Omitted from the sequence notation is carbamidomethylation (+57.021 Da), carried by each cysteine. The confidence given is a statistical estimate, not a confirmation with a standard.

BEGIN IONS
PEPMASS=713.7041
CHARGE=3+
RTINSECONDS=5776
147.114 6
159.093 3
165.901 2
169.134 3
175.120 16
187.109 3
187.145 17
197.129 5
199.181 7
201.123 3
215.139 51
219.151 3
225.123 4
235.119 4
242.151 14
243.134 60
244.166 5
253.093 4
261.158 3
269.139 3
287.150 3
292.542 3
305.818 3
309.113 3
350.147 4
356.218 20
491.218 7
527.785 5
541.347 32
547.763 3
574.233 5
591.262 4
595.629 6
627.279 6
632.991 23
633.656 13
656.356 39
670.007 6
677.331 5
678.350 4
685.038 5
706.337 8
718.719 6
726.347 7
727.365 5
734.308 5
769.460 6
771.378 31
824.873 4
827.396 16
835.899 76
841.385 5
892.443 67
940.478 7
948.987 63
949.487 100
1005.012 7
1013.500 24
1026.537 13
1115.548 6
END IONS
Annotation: 159.093 (immonium W); 175.120 (y1); 215.139 (a2); 225.123 (b2-18); 243.134 (b2); 261.158 (int IF); 356.218 (b3); 527.785 (y7^2+); 632.991 (y14^3+); 656.356 (y9^2+); 678.350 (b11^2+); 771.378 (y11^2+); 827.396 (y12-17^2+); 835.899 (y12^2+); 892.443 (y13^2+); 940.478 (y14-17^2+); 948.987 (y14^2+); 949.487 (y14^2+ M+1); 1013.500 (y15^2+)
Top hit: LQ(+0.98)LLEDDKENRYWIFR (almost certain, 99%)
Modified residues: deamidation on Q2
Mass error: +5.1 ppm
Protein's organism: Homo sapiens
Neutral mass: 2138.090 Da
Residues whose order the peaks leave open: K8-E9, N10-R11, Y12-F15

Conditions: The sample is from Homo sapiens. Experimental condition: treatment: SP1 motif DNA; method: label-free; reduction/alkylation: TCEP and MMTS. The protein sample was treated with trypsin for digestion. Fragmentation was carried out by HCD.